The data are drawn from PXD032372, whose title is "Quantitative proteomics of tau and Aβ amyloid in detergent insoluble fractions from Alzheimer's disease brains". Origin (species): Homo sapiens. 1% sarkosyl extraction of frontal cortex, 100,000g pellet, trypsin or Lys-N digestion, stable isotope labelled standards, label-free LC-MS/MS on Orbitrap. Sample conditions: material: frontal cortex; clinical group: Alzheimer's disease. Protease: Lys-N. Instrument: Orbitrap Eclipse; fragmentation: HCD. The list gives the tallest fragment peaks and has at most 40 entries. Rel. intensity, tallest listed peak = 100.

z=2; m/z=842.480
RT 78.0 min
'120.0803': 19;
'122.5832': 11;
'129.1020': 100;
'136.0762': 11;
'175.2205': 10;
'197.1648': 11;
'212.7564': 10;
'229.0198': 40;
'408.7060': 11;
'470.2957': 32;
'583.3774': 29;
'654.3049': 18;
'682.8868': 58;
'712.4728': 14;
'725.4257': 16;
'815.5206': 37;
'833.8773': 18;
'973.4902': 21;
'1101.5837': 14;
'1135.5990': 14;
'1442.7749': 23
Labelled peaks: y10 = 973.4902, y11 = 1101.5837, y14 = 1442.7749, b4 = 470.2957, b5 = 583.3774, b13 2+ = 682.8868
Rank 1: KIEVIKPGDLGVDLTS
Chance of being right: 90%
Also possible: none
Modifications: none; Calculated monoisotopic mass: 1682.9455 Da; Share of listed intensity explained: 34%; Bond coverage: 5 of 15; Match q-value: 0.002; Species: Homo sapiens; Order not fixed by the main ion series: K1-I2, E3-V4, P7-D13, L14-S16